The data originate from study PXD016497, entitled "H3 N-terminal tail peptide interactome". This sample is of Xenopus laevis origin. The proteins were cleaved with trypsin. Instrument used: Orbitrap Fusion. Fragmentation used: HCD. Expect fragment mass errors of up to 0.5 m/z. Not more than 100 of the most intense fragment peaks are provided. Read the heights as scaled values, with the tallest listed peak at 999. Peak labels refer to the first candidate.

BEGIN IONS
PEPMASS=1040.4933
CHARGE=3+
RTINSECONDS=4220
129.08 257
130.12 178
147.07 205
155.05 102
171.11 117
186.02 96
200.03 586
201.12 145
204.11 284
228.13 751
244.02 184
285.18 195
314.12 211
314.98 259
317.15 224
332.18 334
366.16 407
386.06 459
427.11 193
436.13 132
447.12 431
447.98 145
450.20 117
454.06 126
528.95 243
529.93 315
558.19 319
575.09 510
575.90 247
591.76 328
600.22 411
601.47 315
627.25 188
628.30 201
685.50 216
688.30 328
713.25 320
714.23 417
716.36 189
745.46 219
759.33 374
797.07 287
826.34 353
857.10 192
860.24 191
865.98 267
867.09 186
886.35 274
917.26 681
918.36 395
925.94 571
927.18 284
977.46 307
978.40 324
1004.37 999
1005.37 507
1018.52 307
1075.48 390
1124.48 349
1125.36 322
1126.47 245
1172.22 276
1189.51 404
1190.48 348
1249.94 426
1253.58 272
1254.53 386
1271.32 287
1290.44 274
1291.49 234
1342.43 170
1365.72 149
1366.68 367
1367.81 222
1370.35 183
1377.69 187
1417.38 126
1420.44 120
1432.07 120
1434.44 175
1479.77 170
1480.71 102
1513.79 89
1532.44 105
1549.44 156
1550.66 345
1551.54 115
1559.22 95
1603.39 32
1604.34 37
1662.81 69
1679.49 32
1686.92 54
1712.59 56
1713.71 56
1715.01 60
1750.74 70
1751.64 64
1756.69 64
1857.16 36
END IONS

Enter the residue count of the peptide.
32 residues long.

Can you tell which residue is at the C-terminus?
Lysine (K)

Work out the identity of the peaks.
147.07 y1 | 204.11 y2 | 332.18 y3 | 447.12 y4 | 575.09 y5 | 688.30 y6 | 759.33 y7 | 860.24 y8 | 917.26 y9 | 1004.37 y10 | 1075.48 y11 | 1189.51 y12 | 1290.44 y13 | 1377.69 y14 | 1434.44 y15 | 1549.44 y16 | 228.13 b2 | 285.18 b3 | 386.06 b4 | 129.08 y1-H2O | 186.02 y2-H2O | 314.12 y3-H2O | 1253.58 b13-H2O | 1254.53 b13-NH3 | 200.03 a2 | 447.98 y4 isotope | 575.90 y5 isotope | 918.36 y9 isotope | 1005.37 y10 isotope | 1190.48 y12 isotope | 1291.49 y13 isotope

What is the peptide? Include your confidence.
1) NLGTPSELESTAAVAEDGSTNASGTAIQDQGK, 99%

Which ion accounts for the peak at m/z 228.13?
The ion observed at m/z 228.13 is b2. It represents the first 2 residues (NL), charge 1+.

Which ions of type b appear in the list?
b2, b3 and b4.

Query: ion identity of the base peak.
At m/z 1004.37: y10, corresponding to the last 10 residues (SGTAIQDQGK), charge 1+.

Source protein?
protein PRRC2C isoform X1 (prrc2c.L, A0A8J0UXG1), residues 194 to 225.